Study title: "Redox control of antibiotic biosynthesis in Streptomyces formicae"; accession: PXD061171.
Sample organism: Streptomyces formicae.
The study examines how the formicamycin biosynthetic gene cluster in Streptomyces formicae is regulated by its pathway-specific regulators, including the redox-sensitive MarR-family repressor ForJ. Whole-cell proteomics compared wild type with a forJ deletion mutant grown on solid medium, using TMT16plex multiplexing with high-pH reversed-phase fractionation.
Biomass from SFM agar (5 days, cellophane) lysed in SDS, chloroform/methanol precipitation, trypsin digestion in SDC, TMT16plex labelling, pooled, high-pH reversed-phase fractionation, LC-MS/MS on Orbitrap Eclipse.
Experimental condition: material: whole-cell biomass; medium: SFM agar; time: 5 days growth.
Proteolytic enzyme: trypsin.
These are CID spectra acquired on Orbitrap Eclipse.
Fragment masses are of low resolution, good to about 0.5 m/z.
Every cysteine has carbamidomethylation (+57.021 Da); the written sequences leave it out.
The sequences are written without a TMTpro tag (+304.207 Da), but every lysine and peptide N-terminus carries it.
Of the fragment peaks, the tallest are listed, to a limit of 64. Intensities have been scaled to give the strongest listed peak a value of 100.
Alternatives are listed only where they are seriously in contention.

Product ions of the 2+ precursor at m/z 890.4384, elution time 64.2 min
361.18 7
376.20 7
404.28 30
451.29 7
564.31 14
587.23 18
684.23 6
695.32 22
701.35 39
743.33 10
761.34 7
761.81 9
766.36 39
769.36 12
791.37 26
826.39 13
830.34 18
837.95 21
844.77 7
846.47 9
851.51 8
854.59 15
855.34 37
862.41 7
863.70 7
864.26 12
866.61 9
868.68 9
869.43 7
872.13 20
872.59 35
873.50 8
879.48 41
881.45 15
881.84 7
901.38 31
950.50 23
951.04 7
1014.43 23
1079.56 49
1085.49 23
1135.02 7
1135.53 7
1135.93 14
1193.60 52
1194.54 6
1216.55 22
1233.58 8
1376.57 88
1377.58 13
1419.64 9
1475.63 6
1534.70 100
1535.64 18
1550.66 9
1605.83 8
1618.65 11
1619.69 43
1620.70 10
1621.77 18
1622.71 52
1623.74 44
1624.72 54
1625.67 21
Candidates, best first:
1) VCMAIAENPEDAR | firm
Elemental formula: C67[13C]7H123N19[15N]2O25S2
Intensity explained: 56%
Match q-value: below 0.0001
Peaks accounted for:
361.18 7 y3
376.20 7 a1
404.28 30 b1
451.29 7 y8^2
564.31 14 b2
587.23 18 y5
684.23 6 y6-NH3
695.32 22 b3
701.35 39 y6
743.33 10 ?
761.34 7 ?
761.81 9 ?
766.36 39 b4
769.36 12 ?
791.37 26 ?
826.39 13 ?
830.34 18 y7
837.95 21 ?
844.77 7 ?
846.47 9 ?
851.51 8 a5
854.59 15 ?
855.34 37 ?
862.41 7 b5-NH3
863.70 7 ?
864.26 12 ?
866.61 9 ?
868.68 9 ?
869.43 7 ?
872.13 20 ?
872.59 35 ?
873.50 8 ?
879.48 41 b5
881.45 15 prec-H2O^2
881.84 7 ?
901.38 31 y8
950.50 23 b6
951.04 7 ?
1014.43 23 y9
1079.56 49 b7
1085.49 23 y10
1135.02 7 ?
1135.53 7 ?
1135.93 14 ?
1193.60 52 b8
1194.54 6 b8 isotope
1216.55 22 y11
1233.58 8 ?
1376.57 88 y12
1377.58 13 y12 isotope
1419.64 9 b10
1475.63 6 ?
1534.70 100 b11
1535.64 18 b11 isotope
1550.66 9 ?
1605.83 8 b12
1618.65 11 ?
1619.69 43 ?
1620.70 10 ?
1621.77 18 ?
1622.71 52 ?
1623.74 44 ?
1624.72 54 ?
1625.67 21 ?